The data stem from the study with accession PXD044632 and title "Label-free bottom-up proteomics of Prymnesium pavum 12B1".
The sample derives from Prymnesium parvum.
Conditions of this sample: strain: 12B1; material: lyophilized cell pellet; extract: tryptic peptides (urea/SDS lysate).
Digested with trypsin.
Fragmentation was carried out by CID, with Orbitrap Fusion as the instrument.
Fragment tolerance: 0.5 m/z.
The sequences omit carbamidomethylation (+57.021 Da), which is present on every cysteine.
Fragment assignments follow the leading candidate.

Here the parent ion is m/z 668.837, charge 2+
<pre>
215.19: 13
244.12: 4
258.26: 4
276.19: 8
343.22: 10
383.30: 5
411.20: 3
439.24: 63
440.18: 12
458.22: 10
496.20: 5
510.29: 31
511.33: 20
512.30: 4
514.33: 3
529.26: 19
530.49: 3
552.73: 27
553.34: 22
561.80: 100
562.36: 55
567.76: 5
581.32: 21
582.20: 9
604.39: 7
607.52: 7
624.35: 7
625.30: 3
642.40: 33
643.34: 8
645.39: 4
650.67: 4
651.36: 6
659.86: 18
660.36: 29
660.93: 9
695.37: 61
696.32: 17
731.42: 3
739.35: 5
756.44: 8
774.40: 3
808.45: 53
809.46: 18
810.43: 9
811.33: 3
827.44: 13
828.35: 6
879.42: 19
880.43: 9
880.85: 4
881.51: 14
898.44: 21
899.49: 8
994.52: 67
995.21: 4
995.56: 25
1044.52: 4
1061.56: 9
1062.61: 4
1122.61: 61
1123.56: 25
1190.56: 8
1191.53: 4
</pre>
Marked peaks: 276.19 -> y2, 439.24 -> y3, 510.29 -> y4, 581.32 -> y5, 695.37 -> y6, 808.45 -> y7, 879.42 -> y8, 994.52 -> y9, 1122.61 -> y10, 561.80 -> y10++, 215.19 -> b2, 343.22 -> b3, 458.22 -> b4, 529.26 -> b5, 642.40 -> b6, 756.44 -> b7, 827.44 -> b8, 898.44 -> b9, 1061.56 -> b10, 1190.56 -> b11, 258.26 -> y2-H2O, 624.35 -> b6-H2O, 739.35 -> b7-NH3, 881.51 -> b9-NH3, 1044.52 -> b10-NH3, 659.86 -> prec-H2O++, 582.20 -> y5 13C, 643.34 -> b6 13C, 696.32 -> y6 13C, 828.35 -> b8 13C, 880.43 -> y8 13C, 899.49 -> b9 13C, 1062.61 -> b10 13C, 1123.56 -> y10 13C, 1191.53 -> b11 13C
Proposed sequence: TLQDALNAAYEK
Match confidence: 99%
PTMs: none | Calculated mass: 1335.6670 Da | Intensity explained: 72% | Bond coverage: 10 of 11 | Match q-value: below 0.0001